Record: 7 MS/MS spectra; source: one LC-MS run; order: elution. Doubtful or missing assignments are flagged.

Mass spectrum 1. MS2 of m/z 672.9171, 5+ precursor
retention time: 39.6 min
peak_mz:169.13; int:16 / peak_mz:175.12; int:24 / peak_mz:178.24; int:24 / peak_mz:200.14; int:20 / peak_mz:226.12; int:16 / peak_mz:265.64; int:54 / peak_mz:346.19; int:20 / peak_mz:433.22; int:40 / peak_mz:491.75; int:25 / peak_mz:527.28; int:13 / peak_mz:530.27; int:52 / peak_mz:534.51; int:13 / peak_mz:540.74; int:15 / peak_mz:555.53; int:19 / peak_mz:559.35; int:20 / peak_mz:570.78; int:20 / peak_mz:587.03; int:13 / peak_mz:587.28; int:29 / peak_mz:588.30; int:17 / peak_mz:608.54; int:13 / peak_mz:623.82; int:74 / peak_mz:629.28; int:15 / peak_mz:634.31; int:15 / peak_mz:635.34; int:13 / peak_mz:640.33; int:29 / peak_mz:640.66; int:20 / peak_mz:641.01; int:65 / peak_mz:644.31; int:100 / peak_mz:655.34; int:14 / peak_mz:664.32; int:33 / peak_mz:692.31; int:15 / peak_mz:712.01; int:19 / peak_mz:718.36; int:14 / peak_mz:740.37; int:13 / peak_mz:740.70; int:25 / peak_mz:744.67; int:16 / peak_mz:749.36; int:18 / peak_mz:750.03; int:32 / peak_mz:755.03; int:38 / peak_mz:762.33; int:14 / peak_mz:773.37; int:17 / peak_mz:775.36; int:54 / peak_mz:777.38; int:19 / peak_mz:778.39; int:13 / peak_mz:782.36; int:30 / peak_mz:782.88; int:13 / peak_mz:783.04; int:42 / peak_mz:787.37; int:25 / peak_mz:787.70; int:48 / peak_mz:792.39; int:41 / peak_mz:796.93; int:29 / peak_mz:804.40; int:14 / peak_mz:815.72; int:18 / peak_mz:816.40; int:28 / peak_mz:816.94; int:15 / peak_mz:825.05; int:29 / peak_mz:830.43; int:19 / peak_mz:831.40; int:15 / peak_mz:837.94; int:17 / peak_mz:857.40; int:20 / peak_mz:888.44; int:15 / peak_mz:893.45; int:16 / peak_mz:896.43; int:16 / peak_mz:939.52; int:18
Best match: GAPPAREPELS[Phospho]HSGSERPEHTGLLMGGPSGGGR
Estimated confidence: tentative
Other possibilities: GAPPAREPELSHS[Phospho]GSERPEHTGLLMGGPSGGGR (doubtful); GAPPAREPELSHSGS[Phospho]ERPEHTGLLMGGPSGGGR (doubtful); GAPPAREPELSHSGSERPEHT[Phospho]GLLMGGPSGGGR (doubtful)
Matched peaks (top candidate): 175.12 = y1, 226.12 = b3, 265.64 = y6^2, 346.19 = y4, 433.22 = y5, 530.27 = y6, 587.28 = y7, 644.31 = y8, 775.36 = y9, 825.05 = b23^3, 831.40 = y17-NH3^2, 888.44 = y10

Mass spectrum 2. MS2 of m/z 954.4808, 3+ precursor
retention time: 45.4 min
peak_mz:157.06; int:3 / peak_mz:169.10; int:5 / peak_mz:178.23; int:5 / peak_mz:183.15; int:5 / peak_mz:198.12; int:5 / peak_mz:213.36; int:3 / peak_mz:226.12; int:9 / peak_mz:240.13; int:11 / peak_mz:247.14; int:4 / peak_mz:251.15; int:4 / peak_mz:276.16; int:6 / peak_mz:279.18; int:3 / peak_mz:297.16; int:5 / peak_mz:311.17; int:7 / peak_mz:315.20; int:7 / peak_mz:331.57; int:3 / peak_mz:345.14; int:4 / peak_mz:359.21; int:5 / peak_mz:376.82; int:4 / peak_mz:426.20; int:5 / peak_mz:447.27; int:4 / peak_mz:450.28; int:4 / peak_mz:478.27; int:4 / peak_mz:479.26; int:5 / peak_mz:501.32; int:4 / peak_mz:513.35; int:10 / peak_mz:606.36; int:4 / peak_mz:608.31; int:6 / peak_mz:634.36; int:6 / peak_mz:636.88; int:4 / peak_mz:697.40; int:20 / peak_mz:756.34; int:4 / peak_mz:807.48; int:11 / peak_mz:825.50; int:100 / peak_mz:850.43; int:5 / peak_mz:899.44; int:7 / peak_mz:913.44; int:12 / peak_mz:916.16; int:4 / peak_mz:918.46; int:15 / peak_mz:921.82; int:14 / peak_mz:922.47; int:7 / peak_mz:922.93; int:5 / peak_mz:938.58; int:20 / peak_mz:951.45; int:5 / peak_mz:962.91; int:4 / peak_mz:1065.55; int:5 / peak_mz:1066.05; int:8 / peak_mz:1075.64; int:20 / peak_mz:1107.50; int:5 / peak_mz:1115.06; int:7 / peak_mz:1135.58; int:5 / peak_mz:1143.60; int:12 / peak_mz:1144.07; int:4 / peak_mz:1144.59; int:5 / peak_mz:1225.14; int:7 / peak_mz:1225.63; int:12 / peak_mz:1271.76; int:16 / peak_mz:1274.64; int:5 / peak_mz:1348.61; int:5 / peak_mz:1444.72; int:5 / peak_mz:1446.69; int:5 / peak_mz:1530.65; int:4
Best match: KSVYGVTDETQSQS[Phospho]PVHIPSQPIRK
Estimated confidence: leaning
Other possibilities: KSVYGVTDETQS[Phospho]QSPVHIPSQPIRK (doubtful)
Matched peaks (top candidate): 198.12 = b2-H2O, 226.12 = int QP, 251.15 = int HI, 315.20 = b3, 447.27 = int PVHI, 478.27 = b4, 513.35 = y4, 606.36 = a6, 634.36 = b6, 807.48 = y7-H2O, 825.50 = y7, 850.43 = b8, 913.44 = b17-H3PO4^2, 921.82 = prec-H3PO4^3, 938.58 = y8, 1065.55 = y19-H3PO4^2, 1066.05 = y19-H3PO4^2+i, 1075.64 = y9, 1143.60 = y21-H3PO4^2, 1225.14 = y22-H3PO4^2, 1225.63 = y22-H3PO4^2+i, 1271.76 = y11

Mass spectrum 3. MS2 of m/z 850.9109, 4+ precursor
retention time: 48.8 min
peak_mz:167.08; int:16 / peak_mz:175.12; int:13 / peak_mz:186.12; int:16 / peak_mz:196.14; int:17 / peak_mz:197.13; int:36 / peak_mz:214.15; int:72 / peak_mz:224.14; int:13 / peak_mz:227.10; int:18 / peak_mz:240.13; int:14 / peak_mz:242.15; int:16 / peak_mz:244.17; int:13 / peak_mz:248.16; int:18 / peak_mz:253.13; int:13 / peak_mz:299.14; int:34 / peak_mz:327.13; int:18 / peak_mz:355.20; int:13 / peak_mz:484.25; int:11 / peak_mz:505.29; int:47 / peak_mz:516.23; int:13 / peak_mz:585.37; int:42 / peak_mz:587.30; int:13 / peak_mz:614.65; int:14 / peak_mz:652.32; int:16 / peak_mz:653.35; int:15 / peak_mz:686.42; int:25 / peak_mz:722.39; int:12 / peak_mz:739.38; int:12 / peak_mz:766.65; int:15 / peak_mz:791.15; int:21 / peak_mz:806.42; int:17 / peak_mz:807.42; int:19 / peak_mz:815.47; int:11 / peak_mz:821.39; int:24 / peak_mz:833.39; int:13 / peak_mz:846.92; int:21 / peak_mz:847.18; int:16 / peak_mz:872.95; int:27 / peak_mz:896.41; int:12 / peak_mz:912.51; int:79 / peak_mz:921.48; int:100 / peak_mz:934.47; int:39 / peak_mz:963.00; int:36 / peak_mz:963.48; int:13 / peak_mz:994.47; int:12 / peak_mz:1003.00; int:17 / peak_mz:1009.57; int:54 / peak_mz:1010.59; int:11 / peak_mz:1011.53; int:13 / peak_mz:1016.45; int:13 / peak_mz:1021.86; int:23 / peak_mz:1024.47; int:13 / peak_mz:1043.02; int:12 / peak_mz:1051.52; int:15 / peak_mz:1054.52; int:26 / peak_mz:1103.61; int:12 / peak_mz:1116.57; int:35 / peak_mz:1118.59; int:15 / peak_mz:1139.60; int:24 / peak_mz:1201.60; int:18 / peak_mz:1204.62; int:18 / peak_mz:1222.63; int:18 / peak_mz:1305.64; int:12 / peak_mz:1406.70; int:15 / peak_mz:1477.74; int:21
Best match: VPS[Phospho]PKQDAIGKPPPSSTSAGNQS[Phospho]PPETPVLTR
Estimated confidence: leaning
Matched peaks: 175.12 = y1, 186.12 = y3-H2O^2, 197.13 = b2, 242.15 = int AIG, 505.29 = y9^2, 585.37 = y5, 686.42 = y6, 815.47 = y7, 912.51 = y8, 963.48 = b19^2, 994.47 = y19-H2O^2, 1003.00 = y20-H3PO4^2, 1009.57 = y9, 1051.52 = y21-H3PO4^2, 1103.61 = b11-H3PO4, 1201.60 = b11, 1406.70 = y27^2

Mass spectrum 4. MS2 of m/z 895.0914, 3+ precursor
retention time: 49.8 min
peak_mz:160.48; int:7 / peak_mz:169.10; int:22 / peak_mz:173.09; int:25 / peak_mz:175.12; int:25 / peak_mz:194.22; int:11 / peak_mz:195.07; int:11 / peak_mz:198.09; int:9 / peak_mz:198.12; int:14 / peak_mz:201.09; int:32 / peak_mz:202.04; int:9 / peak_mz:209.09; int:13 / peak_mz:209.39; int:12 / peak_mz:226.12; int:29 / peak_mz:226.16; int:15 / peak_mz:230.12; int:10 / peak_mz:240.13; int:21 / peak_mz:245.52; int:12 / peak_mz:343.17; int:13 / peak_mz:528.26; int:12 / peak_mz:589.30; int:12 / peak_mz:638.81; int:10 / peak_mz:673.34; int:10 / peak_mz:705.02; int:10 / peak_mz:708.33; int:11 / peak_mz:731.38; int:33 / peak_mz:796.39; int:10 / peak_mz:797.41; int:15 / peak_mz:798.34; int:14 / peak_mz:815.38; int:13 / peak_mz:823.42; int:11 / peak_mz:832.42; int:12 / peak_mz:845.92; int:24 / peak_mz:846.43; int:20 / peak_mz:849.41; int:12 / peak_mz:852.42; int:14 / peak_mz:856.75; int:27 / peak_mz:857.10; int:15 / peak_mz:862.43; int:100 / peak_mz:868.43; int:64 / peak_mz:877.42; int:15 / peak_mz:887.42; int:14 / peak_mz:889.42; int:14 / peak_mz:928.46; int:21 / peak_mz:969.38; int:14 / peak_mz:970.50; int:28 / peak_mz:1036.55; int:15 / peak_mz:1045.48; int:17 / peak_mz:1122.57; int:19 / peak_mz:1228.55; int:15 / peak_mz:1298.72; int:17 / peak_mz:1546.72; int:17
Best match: RADANLLTDTGTESSPRS[Phospho]PVC[Carbamidomethyl]SLR
Estimated confidence: tentative
Other possibilities: RADANLLTDTGTESS[Phospho]PRSPVC[Carbamidomethyl]SLR (doubtful); RADANLLTDT[Phospho]GTESSPRSPVC[Carbamidomethyl]SLR (doubtful); RADANLLTDTGTES[Phospho]SPRSPVC[Carbamidomethyl]SLR (doubtful)
Matched peaks (top candidate): 175.12 = y1, 343.17 = b3, 528.26 = b5, 731.38 = y6, 798.34 = y14-NH3^2, 815.38 = b16^2, 862.43 = prec-H3PO4^3, 889.42 = prec-NH3^3, 970.50 = b9, 1228.55 = y22^2

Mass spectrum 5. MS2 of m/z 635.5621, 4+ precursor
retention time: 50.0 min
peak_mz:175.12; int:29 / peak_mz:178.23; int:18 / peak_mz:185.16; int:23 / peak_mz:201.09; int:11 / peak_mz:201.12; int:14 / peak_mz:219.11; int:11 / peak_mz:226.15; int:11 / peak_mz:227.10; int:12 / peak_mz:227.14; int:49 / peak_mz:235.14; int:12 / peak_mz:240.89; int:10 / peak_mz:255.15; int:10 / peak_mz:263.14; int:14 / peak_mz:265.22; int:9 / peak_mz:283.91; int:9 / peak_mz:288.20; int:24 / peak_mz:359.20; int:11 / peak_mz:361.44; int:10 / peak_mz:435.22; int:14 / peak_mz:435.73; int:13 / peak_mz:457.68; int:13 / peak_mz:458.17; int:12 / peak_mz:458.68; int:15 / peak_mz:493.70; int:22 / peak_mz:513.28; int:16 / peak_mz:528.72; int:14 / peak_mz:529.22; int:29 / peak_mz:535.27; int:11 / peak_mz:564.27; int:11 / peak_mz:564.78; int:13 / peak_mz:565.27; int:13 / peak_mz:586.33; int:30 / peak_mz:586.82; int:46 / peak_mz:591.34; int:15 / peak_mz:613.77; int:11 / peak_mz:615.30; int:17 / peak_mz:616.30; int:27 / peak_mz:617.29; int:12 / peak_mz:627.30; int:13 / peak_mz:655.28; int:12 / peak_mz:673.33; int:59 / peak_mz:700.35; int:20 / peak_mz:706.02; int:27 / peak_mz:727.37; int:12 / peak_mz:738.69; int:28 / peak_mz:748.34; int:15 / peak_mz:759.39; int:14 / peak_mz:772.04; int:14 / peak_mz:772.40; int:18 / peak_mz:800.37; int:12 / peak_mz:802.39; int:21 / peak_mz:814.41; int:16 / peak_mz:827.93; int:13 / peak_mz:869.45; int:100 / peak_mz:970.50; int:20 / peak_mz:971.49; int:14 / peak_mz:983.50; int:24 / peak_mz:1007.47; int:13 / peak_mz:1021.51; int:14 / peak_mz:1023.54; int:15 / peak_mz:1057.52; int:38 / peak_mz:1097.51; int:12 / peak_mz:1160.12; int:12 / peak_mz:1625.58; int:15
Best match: [Acetyl]-ALVTVSRS[Phospho]PPASGHSTPVGPTQDR
Estimated confidence: tentative
Other possibilities: [Acetyl]-ALVT[Phospho]VSRSPPASGHSTPVGPTQDR (doubtful); [Acetyl]-ALVTVS[Phospho]RSPPASGHSTPVGPTQDR (doubtful)
Matched peaks (top candidate): 175.12 = y1, 227.14 = b2, 435.22 = y8^2, 535.27 = y16^3, 616.30 = y5, 673.33 = y6, 738.69 = y21^3, 772.40 = y7, 802.39 = y16^2, 869.45 = y8, 970.50 = y9, 1007.47 = y19^2, 1057.52 = y10

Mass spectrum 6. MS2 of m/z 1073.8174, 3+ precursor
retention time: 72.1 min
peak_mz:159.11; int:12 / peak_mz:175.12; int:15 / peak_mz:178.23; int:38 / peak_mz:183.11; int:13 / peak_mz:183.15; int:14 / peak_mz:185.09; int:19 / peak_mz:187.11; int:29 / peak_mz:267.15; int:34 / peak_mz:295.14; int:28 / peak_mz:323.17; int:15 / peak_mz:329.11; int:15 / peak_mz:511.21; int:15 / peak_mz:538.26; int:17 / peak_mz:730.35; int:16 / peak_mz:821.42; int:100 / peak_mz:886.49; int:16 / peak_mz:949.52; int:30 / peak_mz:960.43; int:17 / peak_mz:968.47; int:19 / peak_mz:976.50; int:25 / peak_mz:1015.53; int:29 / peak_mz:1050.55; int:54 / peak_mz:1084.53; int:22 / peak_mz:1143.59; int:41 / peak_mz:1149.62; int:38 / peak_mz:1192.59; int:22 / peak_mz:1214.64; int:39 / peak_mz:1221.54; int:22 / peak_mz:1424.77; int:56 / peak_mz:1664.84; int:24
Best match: FFTTGS[Phospho]DSESESSLSGEELVTKPVSGNYGK
Estimated confidence: doubtful
Other possibilities: FFTT[Phospho]GSDSESESSLSGEELVTKPVSGNYGK (doubtful); FFT[Phospho]TGSDSESESSLSGEELVTKPVSGNYGK (doubtful); FFTTGSDS[Phospho]ESESSLSGEELVTKPVSGNYGK (doubtful)
Matched peaks (top candidate): 187.11 = y2-NH3, 267.15 = a2, 295.14 = b2, 538.26 = y5, 821.42 = y8, 949.52 = y9, 976.50 = y19^2, 1050.55 = y10, 1084.53 = y21^2, 1149.62 = y11, 1192.59 = y23^2, 1664.84 = y16

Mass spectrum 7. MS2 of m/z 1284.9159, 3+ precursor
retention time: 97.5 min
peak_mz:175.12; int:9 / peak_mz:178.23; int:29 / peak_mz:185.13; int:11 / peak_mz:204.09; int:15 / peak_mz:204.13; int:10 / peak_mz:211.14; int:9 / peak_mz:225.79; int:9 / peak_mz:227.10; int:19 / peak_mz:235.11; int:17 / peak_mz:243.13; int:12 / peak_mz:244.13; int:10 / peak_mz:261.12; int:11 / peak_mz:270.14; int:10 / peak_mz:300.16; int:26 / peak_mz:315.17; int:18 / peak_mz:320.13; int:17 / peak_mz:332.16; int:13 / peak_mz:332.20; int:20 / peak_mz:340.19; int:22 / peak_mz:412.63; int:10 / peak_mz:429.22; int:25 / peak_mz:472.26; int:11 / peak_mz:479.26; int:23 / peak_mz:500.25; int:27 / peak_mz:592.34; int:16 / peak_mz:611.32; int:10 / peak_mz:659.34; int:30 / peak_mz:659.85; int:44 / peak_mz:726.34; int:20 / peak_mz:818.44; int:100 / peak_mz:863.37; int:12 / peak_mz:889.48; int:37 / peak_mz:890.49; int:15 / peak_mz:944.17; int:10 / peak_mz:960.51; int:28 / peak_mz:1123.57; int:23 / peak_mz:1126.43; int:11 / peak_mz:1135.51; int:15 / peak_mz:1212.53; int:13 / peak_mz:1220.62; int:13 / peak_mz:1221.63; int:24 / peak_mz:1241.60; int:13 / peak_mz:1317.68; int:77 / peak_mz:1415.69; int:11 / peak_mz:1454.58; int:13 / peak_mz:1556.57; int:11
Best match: IADFGFSNEFTFGNKLDTFC[Carbamidomethyl]GS[Phospho]PPYAAPELFQGK
Estimated confidence: leaning
Other possibilities: IADFGFS[Phospho]NEFTFGNKLDTFC[Carbamidomethyl]GSPPYAAPELFQGK (doubtful); IADFGFSNEFTFGNKLDT[Phospho]FC[Carbamidomethyl]GSPPYAAPELFQGK (doubtful); IADFGFSNEFT[Phospho]FGNKLDTFC[Carbamidomethyl]GSPPYAAPELFQGK (doubtful)
Matched peaks (top candidate): 185.13 = b2, 204.13 = y2, 227.10 = int PE, 235.11 = int FS, 243.13 = int EL, 261.12 = int PY, 300.16 = b3, 315.17 = y3-NH3, 320.13 = int DFG, 332.20 = y3, 340.19 = int PEL, 429.22 = b4-H2O, 479.26 = y4, 500.25 = int PPYAA, 592.34 = y5, 659.34 = y12^2, 659.85 = y12^2+i, 818.44 = y7, 889.48 = y8, 960.51 = y9, 1123.57 = y10, 1212.53 = b11-NH3, 1220.62 = y11, 1317.68 = y12

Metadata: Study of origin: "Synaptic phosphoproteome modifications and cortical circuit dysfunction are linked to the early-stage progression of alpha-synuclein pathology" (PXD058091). The sample was obtained from Mus musculus. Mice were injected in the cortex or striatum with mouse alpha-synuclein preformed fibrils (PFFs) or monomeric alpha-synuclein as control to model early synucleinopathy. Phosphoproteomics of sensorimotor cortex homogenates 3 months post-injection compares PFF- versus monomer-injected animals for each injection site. Sample conditions: strain: C57; material: sensorimotor cortex homogenate; treatment: monomeric alpha-synuclein (control); time: 3 months post-injection; extract: phosphopeptide enrichment (PolyMAC). Peptides were produced with trypsin as the protease. Acquisition details: instrument Orbitrap Fusion Lumos, fragmentation HCD.